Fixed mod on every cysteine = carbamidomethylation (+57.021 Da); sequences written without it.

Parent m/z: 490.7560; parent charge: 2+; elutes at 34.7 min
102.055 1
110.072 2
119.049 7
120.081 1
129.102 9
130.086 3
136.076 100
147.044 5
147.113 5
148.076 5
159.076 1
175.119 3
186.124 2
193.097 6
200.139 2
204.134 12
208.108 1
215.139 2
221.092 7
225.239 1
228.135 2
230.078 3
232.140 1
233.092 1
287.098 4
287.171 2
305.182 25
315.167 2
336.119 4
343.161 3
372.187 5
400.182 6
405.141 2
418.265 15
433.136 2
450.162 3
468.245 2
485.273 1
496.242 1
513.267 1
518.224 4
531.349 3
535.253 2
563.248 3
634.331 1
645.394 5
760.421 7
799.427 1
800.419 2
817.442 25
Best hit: YGDNIITGK
Confidence in the match: firm
Not ruled out: none in contention
Monoisotopic mass: 979.4975 Da; Mass error: -0.0 ppm; Measured neutral mass: 979.497 Da; Order not shown by the fragments: none
Explained peaks:
m/z 147.113: y1
m/z 204.134: y2
m/z 305.182: y3
m/z 418.265: y4
m/z 531.349: y5
m/z 645.394: y6
m/z 760.421: y7
m/z 817.442: y8
m/z 221.092: b2
m/z 336.119: b3
m/z 450.162: b4
m/z 563.248: b5
m/z 129.102: y1-H2O
m/z 130.086: y1-NH3
m/z 186.124: y2-H2O
m/z 287.171: y3-H2O
m/z 799.427: y8-H2O
m/z 800.419: y8-NH3
m/z 433.136: b4-NH3
m/z 193.097: a2
m/z 535.253: a5
m/z 159.076: int(TG)
m/z 200.139: int(NI-CO)
m/z 215.139: int(IT)
m/z 228.135: int(NI)
m/z 230.078: int(DN)
m/z 287.098: int(GDN)
m/z 343.161: int(DNI)
m/z 400.182: int(GDNI)
m/z 136.076: Y immonium

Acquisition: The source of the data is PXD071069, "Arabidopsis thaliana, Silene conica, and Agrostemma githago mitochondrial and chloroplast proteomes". Experimental condition: organism: Arabidopsis thaliana; strain: Col-0; material: purified chloroplasts from rosette leaves; time: about 9 weeks after sowing; medium: potting mix, short day (10 h light); extract: PreOmics iST lysis, S-trap tryptic digest. Proteins were subjected to digestion with trypsin. Note that the data were acquired on Q Exactive HF with HCD fragmentation.